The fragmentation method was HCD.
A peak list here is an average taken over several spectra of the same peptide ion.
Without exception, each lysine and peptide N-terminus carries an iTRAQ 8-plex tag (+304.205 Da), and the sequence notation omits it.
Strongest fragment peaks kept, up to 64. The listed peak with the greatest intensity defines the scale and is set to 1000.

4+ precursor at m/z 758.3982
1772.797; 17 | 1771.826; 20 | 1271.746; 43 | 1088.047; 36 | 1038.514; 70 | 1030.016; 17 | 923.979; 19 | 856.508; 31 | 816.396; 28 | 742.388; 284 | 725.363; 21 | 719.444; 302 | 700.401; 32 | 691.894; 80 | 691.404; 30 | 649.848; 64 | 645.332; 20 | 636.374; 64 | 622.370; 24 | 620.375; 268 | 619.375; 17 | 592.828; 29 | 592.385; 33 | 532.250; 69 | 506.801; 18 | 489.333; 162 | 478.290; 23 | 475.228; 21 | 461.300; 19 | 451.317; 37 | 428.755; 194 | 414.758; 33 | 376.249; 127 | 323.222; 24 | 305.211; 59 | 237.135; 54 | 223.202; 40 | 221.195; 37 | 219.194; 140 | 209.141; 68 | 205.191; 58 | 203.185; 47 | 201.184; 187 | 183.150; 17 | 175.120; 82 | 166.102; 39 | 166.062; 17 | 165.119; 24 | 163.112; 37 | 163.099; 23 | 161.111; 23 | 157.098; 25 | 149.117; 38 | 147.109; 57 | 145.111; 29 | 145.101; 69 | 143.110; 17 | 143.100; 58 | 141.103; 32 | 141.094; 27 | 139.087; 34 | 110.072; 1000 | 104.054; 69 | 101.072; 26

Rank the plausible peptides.
ALMVHVGGDNMSDQPKPLGGGGER
Chance of being right: 99%
Other candidates: nothing close

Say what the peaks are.
175.120 [y1 +R], 475.228 [y5], 532.250 [y6 +G], 645.332 [y7 +L], 742.388 [y8 +P], 1271.746 [y10 +PK], 636.374 [y10(2+)], 700.401 [y11(2+) +Q], 923.979 [y15(2+)], 1038.514 [y18(2+) +GGD], 1088.047 [y19(2+) +V], 376.249 [b1 +A], 489.333 [b2 +L], 620.375 [b3 +M], 719.444 [b4 +V], 856.508 [b5 +H], 428.755 [b5(2+)], 478.290 [b6(2+) +V], 506.801 [b7(2+) +G], 592.828 [b9(2+) +GD], 649.848 [b10(2+) +N], 816.396 [b13(2+) +MSD], 725.363 [y8-NH3], 691.404 [y11-H2O(2+)], 691.894 [y11-NH3(2+)], 592.385 [a3], 157.098 [internal VG], 209.141 [internal VH-CO], 237.135 [internal VH], 101.072 [immonium Q], 104.054 [immonium M], 110.072 [immonium H], 305.211 [intact tag]

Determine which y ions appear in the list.
y1, y5, y6, y7, y8, y10, y11, y15, y18 and y19.

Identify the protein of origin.
Superoxide dismutase [Cu-Zn] (sodC, P0AGD1), residues 143 to 166.

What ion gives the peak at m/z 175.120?
mz=175.120; ion=y1; description=the last residue (R), charge 1+

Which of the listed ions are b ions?
b1, b2, b3, b4, b5, b6, b7, b9, b10 and b13.